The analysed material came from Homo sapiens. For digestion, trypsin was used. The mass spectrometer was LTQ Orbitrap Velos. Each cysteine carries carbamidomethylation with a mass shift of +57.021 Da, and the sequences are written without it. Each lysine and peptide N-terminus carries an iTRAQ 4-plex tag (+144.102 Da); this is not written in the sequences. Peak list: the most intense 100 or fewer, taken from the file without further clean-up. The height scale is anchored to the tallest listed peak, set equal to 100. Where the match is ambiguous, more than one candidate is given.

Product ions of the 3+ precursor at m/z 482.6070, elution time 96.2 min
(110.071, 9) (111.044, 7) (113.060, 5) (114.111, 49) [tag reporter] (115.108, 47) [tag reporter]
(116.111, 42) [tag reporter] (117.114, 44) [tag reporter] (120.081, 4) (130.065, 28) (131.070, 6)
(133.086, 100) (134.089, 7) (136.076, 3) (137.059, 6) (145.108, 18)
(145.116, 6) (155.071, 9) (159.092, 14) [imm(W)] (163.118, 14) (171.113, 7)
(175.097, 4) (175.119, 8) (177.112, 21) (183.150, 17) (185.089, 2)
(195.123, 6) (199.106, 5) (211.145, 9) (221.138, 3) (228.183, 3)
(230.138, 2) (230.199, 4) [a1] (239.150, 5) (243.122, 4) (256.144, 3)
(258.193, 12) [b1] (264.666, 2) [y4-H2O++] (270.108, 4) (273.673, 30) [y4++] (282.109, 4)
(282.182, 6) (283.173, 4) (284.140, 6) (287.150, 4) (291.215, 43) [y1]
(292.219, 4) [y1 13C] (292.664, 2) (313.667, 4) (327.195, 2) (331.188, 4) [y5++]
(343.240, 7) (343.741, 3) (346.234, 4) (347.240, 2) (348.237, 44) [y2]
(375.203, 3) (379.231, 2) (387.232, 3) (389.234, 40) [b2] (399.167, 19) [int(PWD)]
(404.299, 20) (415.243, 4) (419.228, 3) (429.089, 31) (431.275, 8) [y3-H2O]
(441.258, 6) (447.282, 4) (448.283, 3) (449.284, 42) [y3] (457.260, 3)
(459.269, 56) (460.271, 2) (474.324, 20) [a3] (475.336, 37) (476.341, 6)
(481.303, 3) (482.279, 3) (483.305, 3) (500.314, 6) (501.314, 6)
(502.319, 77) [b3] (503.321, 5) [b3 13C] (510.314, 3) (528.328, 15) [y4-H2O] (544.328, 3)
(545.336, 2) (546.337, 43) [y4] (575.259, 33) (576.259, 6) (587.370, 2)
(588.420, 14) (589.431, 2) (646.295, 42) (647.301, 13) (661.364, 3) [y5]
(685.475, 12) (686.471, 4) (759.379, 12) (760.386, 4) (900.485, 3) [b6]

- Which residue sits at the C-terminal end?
  K, that is, lysine.

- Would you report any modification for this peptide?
  None.

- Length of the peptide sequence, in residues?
  Its length is 10 residues.

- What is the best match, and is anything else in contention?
  IMLPWDPTGK (near certain, 99%)

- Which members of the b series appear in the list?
  b1, b2, b3 and b6.